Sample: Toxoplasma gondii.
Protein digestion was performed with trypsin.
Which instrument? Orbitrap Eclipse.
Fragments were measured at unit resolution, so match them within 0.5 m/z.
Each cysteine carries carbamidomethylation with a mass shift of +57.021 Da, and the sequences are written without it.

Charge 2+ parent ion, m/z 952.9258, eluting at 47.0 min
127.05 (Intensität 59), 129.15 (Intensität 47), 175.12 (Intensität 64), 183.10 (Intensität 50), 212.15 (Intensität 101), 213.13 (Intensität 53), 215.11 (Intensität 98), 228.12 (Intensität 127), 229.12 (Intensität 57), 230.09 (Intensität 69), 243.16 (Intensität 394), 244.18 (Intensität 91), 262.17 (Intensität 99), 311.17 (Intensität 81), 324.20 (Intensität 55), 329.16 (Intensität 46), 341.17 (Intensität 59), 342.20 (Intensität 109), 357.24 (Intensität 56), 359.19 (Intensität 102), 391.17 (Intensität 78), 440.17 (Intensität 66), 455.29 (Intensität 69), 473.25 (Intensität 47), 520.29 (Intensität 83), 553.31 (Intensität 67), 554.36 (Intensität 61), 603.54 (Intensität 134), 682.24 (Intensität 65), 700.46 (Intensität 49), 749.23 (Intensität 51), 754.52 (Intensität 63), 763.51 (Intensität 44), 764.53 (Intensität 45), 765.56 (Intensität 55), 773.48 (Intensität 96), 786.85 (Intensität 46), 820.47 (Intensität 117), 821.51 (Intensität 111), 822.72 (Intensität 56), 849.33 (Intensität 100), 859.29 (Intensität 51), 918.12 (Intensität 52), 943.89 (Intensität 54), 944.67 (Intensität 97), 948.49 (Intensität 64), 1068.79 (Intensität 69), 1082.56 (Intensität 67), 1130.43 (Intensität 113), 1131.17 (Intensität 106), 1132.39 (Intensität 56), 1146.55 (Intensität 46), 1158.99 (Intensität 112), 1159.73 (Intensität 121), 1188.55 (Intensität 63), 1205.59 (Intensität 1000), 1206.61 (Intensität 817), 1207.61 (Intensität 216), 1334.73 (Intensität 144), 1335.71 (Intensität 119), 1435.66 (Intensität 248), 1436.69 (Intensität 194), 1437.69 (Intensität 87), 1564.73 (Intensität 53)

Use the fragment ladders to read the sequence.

The neutral mass is 1903.837 Da for the 2+ precursor at m/z 952.9258.

The y series goes from the C-terminus, and its starting value is water plus a proton (19.018):
y1 175.12: +156.10 = R
y2 262.17: +87.05 = S
y3 391.17: +129.00 = E
y4 520.29: +129.12 = E
y6 763.51: +243.22 = perhaps D + K/Q, or E + N, or G + W, or R + S (order unknown)
y7 820.47: +56.96 = G
y8 948.49: +128.02 = K/Q
y10 1205.59: +257.10 = perhaps A + W, or C(+57.02) + P, or E + K/Q, or R + T (order unknown)
y11 1334.73: +129.14 = E
y12 1435.66: +100.93 = T
From the last y ion to the whole peptide (MH+): 469.18 = residues not identified by this step

Here is the b series, read from the N-terminus and starting from a proton (1.007):
b2 243.16: +242.15 = perhaps E + L/I, or K/Q + N (order unknown)
b3 342.20: +99.04 = V
b ion 700.46: +358.26 = residues not identified by this step

Between the cleavages of b 342.20 and y 1435.66, by the precursor mass: 127.99 = K/Q

These steps get as far as [242.15]V(K/Q)TE[257.10](K/Q)G[243.22]EESR, leaving the gaps open.

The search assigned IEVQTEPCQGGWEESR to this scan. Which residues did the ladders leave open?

Gap 242.15 -> IE (242.127)
Gap 257.10 -> PC(cam) (257.083)
Gap 243.22 -> GW (243.101)
Its calculated mass is 1903.837 Da, and the precursor gives 1903.837.

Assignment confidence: confident
Fragment annotation:
175.12: y1
215.11: a2
243.16: b2
262.17: y2
324.20: b3-H2O
342.20: b3
391.17: y3
520.29: y4
553.31: b5-H2O
603.54: y10++
700.46: b6
763.51: y6
773.48: y13-H2O++
820.47: y7
943.89: prec-H2O++
948.49: y8
1188.55: y10-NH3
1205.59: y10
1206.61: y10 13C
1334.73: y11
1335.71: y11 13C
1435.66: y12
1436.69: y12 13C